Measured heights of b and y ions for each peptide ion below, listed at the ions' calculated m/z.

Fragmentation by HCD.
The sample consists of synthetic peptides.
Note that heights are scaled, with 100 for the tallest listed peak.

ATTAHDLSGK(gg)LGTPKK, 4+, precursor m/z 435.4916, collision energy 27
530.330=100 y5
643.414=80 y6
522.958=63 y14+++
372.261=61 y3
173.092=52 b2
697.891=40 y12++
556.641=36 y15+++
515.306=35 y9++
147.113=31 y1
465.597=31 y12+++
489.276=30 y13+++
629.362=21 y11++
733.410=21 y13++
473.308=20 y4
471.790=18 y8++
443.279=11 y7++
571.848=9 y10++
275.208=8 y2
531.618=6 b15+++
322.211=4 y6++
1029.605=4 y9
1257.716=4 y11
381.568=3 y10+++
885.552=3 y7
942.573=3 y8

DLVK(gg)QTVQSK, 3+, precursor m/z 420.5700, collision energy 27
229.118=100 b2
516.296=95 y8++
562.320=92 y5
466.762=73 y7++
690.378=65 y6
461.272=49 y4
362.203=47 y3
234.145=42 y2
147.113=21 y1
328.187=12 b3
932.516=8 y7
285.666=6 b4++
570.325=5 b4
799.431=4 b6
572.838=3 y9++
231.140=2 y4++
281.663=2 y5++
345.693=2 y6++
698.383=2 b5
400.219=1 b6++

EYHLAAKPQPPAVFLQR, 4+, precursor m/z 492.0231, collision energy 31
416.262=100 y3
563.330=100 y4
303.178=60 y2
652.343=53 b12++
701.878=28 b13++
175.119=27 y1
430.172=23 b3
282.169=16 y4++
543.256=15 b4
662.398=13 y5
614.293=11 b5
568.298=10 b10++
685.330=9 b6
1038.537=8 b9
379.201=7 b10+++
451.266=4 y12+++
733.436=4 y6
208.634=3 y3++
616.825=3 b11++
813.425=3 b7
464.274=2 y8++
519.772=2 b9++
775.412=2 b14++

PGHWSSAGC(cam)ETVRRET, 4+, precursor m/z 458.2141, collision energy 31
633.299=100 y11++
554.264=93 y9++
589.783=65 y10++
676.815=53 y12++
292.140=41 b3
283.130=19 b5++
120.066=17 y1
239.614=17 b4++
525.753=16 y8++
769.854=15 y13++
381.217=10 y6++
445.738=10 y7++
578.266=8 y15+++
478.220=7 b4
155.081=5 b2
326.646=5 b6++
652.284=5 b6
565.252=4 b5
146.574=2 b3++
330.693=2 y5++
362.164=2 b7++
393.524=2 y10+++
405.209=2 y3
527.916=2 b14+++

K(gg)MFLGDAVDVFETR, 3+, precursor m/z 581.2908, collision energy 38
766.373=100 y6
552.278=68 y4
651.346=43 y5
276.167=42 y2
877.424=31 b7
806.387=22 b6
405.209=18 y3
521.254=18 b3
175.119=14 y1
634.338=13 b4
865.441=11 y7
374.186=9 b2
691.360=5 b5
1091.519=4 b9
403.697=3 b6++
936.479=2 y8
976.492=2 b8
276.642=1 y4++
750.364=1 y13++